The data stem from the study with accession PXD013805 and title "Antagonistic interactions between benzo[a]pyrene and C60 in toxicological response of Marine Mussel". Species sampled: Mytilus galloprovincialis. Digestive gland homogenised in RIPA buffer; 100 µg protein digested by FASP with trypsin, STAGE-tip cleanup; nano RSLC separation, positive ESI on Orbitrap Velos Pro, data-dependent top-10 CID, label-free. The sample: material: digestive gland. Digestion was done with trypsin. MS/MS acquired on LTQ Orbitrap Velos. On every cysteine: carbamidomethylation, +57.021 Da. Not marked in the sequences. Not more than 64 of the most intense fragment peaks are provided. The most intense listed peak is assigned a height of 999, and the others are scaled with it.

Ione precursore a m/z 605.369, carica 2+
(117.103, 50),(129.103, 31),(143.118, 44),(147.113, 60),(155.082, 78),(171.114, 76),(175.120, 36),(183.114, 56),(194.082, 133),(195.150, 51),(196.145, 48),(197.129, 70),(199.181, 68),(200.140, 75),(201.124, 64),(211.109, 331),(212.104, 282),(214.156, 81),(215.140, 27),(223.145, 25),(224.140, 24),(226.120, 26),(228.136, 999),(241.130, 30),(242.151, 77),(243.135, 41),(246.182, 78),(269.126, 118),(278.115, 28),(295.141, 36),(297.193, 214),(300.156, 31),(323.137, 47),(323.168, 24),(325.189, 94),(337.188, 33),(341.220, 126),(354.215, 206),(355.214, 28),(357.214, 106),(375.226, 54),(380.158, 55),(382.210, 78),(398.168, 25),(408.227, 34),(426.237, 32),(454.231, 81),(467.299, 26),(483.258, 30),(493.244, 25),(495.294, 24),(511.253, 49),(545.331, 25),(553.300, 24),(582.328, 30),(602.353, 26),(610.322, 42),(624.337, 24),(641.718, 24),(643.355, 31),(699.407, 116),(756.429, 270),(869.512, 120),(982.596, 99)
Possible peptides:
* VQIIGPGGIEVK (prob. 99%)
PTMs: none | Intensity explained: 66% | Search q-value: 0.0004 | Protein: Calponin-homology (CH) domain-containing protein (MGAL_10B092334B, A0A8B6CEG0) | Location: 371-382 | Precursor neutral mass: 1208.723 Da | Order taken from the database: V1-Q2, G8-I9
Peak annotations: y1 (147.11), y2 (246.18), y3 (375.23), y5 (545.33), y6 (602.35), y7 (699.41), y8 (756.43), y9 (869.51), y10 (982.60), b2 (228.14), b3 (341.22), y1-H2O (129.10), y3-H2O (357.21), b2-NH3 (211.11), a2 (200.14), IG-CO internal (143.12), GP internal (155.08), IG internal (171.11), GPG internal (212.10), QI-CO internal (214.16), IE-CO internal (215.14), QI internal (242.15), IE internal (243.14), GPGG internal (269.13), GIE internal (300.16), IGPG internal (325.19), PGGIE internal (454.23), PGGIEV internal (553.30)